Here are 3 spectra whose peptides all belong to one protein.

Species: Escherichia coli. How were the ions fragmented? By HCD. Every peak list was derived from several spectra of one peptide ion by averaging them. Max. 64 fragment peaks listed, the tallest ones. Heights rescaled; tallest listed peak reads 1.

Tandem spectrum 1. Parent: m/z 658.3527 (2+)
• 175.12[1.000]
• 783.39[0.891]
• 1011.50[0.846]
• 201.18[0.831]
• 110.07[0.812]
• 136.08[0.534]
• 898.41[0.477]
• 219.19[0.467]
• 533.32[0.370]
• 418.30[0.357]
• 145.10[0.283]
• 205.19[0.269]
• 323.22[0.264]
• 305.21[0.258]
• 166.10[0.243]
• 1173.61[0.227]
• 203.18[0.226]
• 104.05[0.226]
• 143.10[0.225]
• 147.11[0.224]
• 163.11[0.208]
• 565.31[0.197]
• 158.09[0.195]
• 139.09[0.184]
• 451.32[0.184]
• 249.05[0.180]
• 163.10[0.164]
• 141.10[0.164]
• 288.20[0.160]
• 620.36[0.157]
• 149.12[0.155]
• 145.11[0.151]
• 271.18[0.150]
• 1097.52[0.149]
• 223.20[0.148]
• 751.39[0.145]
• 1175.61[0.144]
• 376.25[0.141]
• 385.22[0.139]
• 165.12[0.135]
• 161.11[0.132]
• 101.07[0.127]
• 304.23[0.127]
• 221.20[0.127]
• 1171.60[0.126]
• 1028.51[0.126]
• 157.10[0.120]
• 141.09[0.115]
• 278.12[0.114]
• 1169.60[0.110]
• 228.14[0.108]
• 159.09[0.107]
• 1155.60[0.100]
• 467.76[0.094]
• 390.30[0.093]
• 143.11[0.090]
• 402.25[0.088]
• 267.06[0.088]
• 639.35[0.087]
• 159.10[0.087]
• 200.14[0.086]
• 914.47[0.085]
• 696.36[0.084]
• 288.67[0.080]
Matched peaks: 175.12 = y1 +R; 288.20 = y2 +L; 402.25 = y3 +N; 565.31 = y4 +Y; 696.36 = y5 +M; 783.39 = y6 +S; 898.41 = y7 +D; 418.30 = b1 +(itraq8)-I; 533.32 = b2 +D; 620.36 = b3 +S; 751.39 = b4 +M; 914.47 = b5 +Y; 1028.51 = b6 +N; 158.09 = y1-NH3; 271.18 = y2-NH3; 385.22 = y3-NH3; 1011.50 = b6-NH3; 390.30 = a1; 200.14 = int(NL-CO); 228.14 = int(NL); 278.12 = int(YN); 104.05 = immonium M; 136.08 = immonium Y; 305.21 = cleaved tag
Peptide: (itraq8)-IDSMYNLR
Reliability: near certain, 99%
Not ruled out: none

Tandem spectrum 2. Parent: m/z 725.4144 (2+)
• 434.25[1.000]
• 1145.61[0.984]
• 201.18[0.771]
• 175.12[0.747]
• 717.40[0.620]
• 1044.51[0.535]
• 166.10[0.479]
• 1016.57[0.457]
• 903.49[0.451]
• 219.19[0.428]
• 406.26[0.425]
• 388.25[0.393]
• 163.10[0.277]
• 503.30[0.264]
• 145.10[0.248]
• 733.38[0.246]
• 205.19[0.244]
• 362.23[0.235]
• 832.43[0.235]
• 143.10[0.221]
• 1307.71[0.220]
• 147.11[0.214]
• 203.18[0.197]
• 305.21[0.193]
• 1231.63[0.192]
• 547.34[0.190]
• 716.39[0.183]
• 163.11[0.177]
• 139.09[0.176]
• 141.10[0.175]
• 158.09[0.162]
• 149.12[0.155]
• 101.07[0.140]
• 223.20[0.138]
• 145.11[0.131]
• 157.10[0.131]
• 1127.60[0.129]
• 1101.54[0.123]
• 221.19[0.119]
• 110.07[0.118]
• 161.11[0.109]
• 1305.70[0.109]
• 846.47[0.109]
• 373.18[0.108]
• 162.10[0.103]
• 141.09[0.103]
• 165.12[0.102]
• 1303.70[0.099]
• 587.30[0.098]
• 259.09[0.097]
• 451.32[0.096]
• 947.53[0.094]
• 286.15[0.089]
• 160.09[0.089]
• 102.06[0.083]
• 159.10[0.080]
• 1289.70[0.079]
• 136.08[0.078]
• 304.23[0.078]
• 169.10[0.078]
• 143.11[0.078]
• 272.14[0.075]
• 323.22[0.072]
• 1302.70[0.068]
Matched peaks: 175.12 = y1 +R; 503.30 = y4 +LSQ; 733.38 = y6 +TE; 846.47 = y7 +I; 903.49 = y8 +G; 1016.57 = y9 +I; 434.25 = b1 +(itraq8)-E; 547.34 = b2 +I; 947.53 = b6; 158.09 = y1-NH3; 286.15 = y2-NH3; 373.18 = y3-NH3; 406.26 = a1; 101.07 = immonium Q; 102.06 = immonium E; 305.21 = cleaved tag
Peptide: (itraq8)-EIGITELSQR
Reliability: near certain, 99%
Not ruled out: none

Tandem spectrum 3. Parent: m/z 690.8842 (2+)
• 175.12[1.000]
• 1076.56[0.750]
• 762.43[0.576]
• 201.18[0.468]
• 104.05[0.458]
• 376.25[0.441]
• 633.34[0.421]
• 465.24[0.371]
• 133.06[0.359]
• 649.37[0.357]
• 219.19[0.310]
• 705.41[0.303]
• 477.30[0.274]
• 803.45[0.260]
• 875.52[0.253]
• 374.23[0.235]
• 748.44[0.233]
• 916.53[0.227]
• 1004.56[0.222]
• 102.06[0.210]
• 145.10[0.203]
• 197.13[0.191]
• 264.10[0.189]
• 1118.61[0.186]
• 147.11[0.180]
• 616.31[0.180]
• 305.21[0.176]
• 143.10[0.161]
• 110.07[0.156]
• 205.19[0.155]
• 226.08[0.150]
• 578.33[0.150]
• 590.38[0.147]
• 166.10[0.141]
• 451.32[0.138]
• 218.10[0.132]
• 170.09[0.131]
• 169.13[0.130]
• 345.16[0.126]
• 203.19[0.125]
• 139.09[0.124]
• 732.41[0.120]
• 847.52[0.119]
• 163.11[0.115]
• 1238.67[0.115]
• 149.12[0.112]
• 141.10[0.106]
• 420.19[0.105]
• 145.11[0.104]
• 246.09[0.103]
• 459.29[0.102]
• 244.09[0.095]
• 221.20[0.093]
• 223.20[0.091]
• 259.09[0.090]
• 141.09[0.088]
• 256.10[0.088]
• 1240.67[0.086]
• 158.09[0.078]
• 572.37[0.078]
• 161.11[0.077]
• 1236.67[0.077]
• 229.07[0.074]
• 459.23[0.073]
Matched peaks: 175.12 = y1 +R; 633.34 = y5; 732.41 = y6 +V; 803.45 = y7 +A; 916.53 = y8 +I; 465.24 = b1 +(itraq8)-C(cam); 578.33 = b2 +I; 649.37 = b3 +A; 748.44 = b4 +V; 158.09 = y1-NH3; 420.19 = y3-NH3; 616.31 = y5-NH3; 459.23 = int(PVFD); 305.21 = cleaved tag
Peptide: (itraq8)-C(cam)IAVPVFDR
Reliability: near certain, 99%
Not ruled out: none

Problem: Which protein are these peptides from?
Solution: HTH-type transcriptional regulator KdgR (kdgR, P76268).

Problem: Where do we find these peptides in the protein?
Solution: EIGITELSQR (31-40), IDSMYNLR (124-131), CIAVPVFDR (208-216).

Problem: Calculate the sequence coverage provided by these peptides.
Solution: In residues: 27 of 263, or 10%.